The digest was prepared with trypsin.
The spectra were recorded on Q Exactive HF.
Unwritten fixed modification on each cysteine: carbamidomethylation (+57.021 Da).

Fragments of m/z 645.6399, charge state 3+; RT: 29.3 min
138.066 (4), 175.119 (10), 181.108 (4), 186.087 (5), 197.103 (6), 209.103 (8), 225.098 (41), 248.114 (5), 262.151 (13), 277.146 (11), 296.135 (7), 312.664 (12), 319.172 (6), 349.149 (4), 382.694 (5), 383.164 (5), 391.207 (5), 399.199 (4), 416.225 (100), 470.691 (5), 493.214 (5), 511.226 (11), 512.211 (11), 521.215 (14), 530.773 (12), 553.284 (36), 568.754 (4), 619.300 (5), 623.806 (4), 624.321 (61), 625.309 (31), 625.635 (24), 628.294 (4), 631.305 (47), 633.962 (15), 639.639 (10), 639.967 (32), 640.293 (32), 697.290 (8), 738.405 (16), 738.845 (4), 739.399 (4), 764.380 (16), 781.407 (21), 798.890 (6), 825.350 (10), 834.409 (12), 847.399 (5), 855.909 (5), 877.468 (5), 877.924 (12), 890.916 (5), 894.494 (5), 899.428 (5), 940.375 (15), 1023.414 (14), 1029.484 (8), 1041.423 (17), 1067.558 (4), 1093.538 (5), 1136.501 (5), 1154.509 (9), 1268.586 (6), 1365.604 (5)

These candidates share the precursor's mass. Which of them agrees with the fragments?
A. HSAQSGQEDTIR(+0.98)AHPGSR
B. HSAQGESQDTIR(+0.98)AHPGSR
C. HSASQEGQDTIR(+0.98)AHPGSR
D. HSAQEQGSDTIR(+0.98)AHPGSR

C (HSASQEGQDTIR(+0.98)AHPGSR). Matched b and y ions by option: 22 for A, 23 for B, 25 for C and 21 for D.

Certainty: probable, 90%
Peak assignments: 175.119 is y1, 181.108 is int. AH-CO, 186.087 is int. GQ, 197.103 is a2, 209.103 is int. AH, 225.098 is b2, 262.151 is y2, 277.146 is y5^2+, 296.135 is b3, 312.664 is y6^2+, 319.172 is y3, 349.149 is b7^2+, 382.694 is y7-NH3^2+, 383.164 is b4, 391.207 is y7^2+, 399.199 is y4-NH3, 416.225 is y4, 470.691 is b9^2+, 493.214 is b5-H2O, 511.226 is b5, 512.211 is b10-H2O^2+, 521.215 is b10^2+, 553.284 is y5, 568.754 is b11-H2O^2+, 624.321 is y6, 639.639 is precursor-H2O^3+, 639.967 is precursor-NH3^3+, 697.290 is b7, 764.380 is y7-NH3, 781.407 is y7, 825.350 is b8, 847.399 is y16-NH3^2+, 855.909 is y16^2+, 877.468 is y8-NH3, 890.916 is y17-NH3^2+, 894.494 is y8, 899.428 is y17^2+, 940.375 is b9, 1023.414 is b10-H2O, 1041.423 is b10, 1093.538 is y10-NH3, 1136.501 is b11-H2O, 1154.509 is b11, 1365.604 is b13-NH3